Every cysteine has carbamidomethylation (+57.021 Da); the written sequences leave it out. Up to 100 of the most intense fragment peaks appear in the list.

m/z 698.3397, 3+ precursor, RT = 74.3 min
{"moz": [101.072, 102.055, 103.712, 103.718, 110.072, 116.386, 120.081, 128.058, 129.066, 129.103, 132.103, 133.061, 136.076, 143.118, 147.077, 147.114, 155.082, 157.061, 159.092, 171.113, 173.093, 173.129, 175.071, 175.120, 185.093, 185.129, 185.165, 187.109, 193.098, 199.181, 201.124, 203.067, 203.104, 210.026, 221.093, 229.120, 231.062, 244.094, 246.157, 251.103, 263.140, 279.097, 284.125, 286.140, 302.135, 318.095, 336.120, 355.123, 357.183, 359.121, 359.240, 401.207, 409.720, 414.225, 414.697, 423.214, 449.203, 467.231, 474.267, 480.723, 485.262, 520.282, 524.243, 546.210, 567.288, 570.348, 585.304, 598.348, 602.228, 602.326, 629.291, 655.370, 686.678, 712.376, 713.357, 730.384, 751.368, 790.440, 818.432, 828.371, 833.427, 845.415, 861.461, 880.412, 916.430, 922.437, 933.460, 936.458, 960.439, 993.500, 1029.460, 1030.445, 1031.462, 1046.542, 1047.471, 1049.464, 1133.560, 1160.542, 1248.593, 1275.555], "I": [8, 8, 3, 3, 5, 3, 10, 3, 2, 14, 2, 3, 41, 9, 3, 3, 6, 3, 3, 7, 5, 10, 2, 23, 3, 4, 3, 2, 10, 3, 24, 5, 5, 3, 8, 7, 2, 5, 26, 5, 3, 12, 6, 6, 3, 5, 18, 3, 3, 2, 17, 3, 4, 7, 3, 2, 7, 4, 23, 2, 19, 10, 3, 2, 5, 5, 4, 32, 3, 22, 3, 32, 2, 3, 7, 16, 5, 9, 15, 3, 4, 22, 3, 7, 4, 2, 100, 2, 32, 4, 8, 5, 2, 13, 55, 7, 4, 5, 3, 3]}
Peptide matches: {"RWAALGYDISDDQQDIAR": "near certain"}
Modifications: none | Share of listed intensity explained: 80% | Bonds covered: 15 of 17 | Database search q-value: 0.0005 | Observed mass: 2091.997 Da | Termini: one end was not made by the enzyme
Interpreted peaks: y1 175.120; y2 246.157; y3 359.240; y4 474.267; y5 602.326; y6 730.384; y7 845.415; y7 2+ 423.214; y8 960.439; y8 2+ 480.723; y9 1047.471; y9 2+ 524.243; b3 414.225; b4 485.262; b5 598.348; b6 655.370; b7 818.432; b7 2+ 409.720; b8 933.460; b8 2+ 467.231; b9 1046.542; b10 2+ 567.288; b11 1248.593; y5-NH3 585.304; y6-H2O 712.376; y6-NH3 713.357; y6-NH3 2+ 357.183; y7-NH3 2+ 414.697; y9-H2O 1029.460; y9-NH3 1030.445; y11-H2O 2+ 629.291; b7-NH3 2+ 401.207; b8-NH3 916.430; a5 570.348; a7 790.440; int(LG-CO) 143.118; int(LG) 171.113; int(IS-CO) 173.129; int(SD-CO) 175.071; int(AL) 185.129; int(GY-CO) 193.098; int(IS) 201.124; int(SD) 203.067; int(GY) 221.093; int(DI) 229.120; int(DD) 231.062; int(DQ) 244.094; int(YD-CO) 251.103; int(YD) 279.097; int(SDD) 318.095; int(GYD) 336.120; int(DDQ) 359.121; int(LGYD) 449.203; immonium Q 101.072; immonium Y 136.076; immonium W 159.092

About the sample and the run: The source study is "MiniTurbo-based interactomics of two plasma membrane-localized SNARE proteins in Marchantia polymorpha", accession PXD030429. The sample was sourced from Marchantia polymorpha. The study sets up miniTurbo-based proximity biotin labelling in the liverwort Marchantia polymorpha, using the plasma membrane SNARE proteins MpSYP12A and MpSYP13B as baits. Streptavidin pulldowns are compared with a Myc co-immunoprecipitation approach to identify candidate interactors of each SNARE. Proteins were digested with trypsin. Which instrument and fragmentation? Q Exactive and HCD.